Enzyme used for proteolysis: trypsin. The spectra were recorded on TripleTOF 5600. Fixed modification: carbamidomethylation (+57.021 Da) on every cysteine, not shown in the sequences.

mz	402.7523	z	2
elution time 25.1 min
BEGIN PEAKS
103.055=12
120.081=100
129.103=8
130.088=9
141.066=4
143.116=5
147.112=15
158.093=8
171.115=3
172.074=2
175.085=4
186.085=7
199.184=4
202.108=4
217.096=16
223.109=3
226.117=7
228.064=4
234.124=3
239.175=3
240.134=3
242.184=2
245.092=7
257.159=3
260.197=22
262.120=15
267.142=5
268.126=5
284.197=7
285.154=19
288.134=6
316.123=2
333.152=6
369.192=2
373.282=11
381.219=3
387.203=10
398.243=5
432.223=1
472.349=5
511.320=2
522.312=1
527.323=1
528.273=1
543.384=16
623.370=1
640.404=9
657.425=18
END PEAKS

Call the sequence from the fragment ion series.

Precursor m/z = 402.7523, charge = 2+, neutral mass = 803.490 Da.

Beginning at water plus a proton (19.018), read the y ions from the C-terminus:
y1 147.112: +128.094 = K
y2 260.197: +113.085 = L/I
y3 373.282: +113.085 = L/I
y4 472.349: +99.067 = V
y5 543.384: +71.035 = A
y6 657.425: +114.041 = N
Remaining mass between the last y ion and MH+: 147.07 = F

We read the b series from the N-terminus, starting from a proton (1.007):
b2 262.120: +261.113 = a gap consistent with F + N
b3 333.152: +71.032 = A
b4 432.223: +99.071 = V
Interval from the last b ion to the full peptide (MH+ less H2O): 354.26 = residues left unassigned

Spectrum assigned to FNAVILK (calc. 803.491 Da). Telling L from I takes more than these masses.

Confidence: 99%
Identified fragments:
F immonium: 120.081
y2: 260.197
internal-NAV: 285.154
y6: 657.425
y5: 543.384
y1: 147.112
b2: 262.120
y3: 373.282
y6-NH3: 640.404
y1-NH3: 130.088
internal-NA-CO: 158.093
y1-H2O: 129.103
b2-NH3: 245.092
internal-AVI: 284.197
internal-NA: 186.085
b3: 333.152
y4: 472.349
a2: 234.124
y2-H2O: 242.184
b4: 432.223
b5-NH3: 528.273